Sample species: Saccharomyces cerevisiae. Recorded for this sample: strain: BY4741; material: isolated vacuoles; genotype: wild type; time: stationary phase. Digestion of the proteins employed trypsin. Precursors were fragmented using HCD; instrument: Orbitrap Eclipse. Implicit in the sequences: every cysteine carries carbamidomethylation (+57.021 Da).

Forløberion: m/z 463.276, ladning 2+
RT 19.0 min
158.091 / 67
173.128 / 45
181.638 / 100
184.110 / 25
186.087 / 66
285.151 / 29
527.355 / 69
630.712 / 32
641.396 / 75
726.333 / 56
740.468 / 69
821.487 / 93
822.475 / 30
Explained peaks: a2 (158.09), b2 (186.09), b3 (285.15), y5 (527.36), y6 (641.40), y7 (740.47)
Candidate peptides:
1. NAVNPVAIK [very likely]
Modified residues: none
Chemical formula: C41H72N12O12
Explained intensity: 50%
Bond coverage: 3 of 8
Species: Saccharomyces cerevisiae